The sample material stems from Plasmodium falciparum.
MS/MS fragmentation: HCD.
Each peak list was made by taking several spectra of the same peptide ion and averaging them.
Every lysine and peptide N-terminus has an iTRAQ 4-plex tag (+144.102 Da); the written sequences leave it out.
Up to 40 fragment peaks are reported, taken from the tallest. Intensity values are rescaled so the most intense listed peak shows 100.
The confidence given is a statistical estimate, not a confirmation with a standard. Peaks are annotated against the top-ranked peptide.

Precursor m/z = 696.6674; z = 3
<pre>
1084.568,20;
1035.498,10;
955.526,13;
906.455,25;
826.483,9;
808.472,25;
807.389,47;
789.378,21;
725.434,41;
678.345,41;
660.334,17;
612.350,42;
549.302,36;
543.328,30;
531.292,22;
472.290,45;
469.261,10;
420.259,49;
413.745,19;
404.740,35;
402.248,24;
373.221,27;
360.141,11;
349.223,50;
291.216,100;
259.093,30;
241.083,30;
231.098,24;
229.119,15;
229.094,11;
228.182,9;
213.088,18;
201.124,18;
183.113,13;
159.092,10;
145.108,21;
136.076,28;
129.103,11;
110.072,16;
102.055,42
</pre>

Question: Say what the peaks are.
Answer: y1+ = 291.22; y2+ = 420.26; y3+ = 549.30; y4+ = 678.35; y5+ = 807.39; y6+ = 906.46; y7+ = 1035.50; b2+ = 373.22; b3+ = 472.29; b4+ = 543.33; y2-H2O+ = 402.25; y3-H2O+ = 531.29; y4-H2O+ = 660.33; y5-H2O+ = 789.38; b5-H3PO4+ = 612.35; b6-H3PO4+ = 725.43; b7-H3PO4+ = 826.48; b8-H3PO4+ = 955.53; b9-H3PO4+ = 1084.57; internal EV-CO = 201.12; internal TE-H2O = 213.09; internal EV = 229.12; internal TE = 231.10; internal EE-H2O = 241.08; internal EE = 259.09; internal TEE = 360.14; imm E = 102.06; whole tag = 145.11

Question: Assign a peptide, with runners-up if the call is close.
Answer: VEVAS(ph)ITEEVEEEEK
Chance of being right: 98%

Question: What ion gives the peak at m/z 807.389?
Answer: The signal at m/z 807.389 corresponds to y5+, namely the last 5 residues (EEEEK), charge 1+.

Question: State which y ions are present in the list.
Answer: y1, y2, y3, y4, y5, y6 and y7.

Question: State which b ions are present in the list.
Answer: b2, b3 and b4.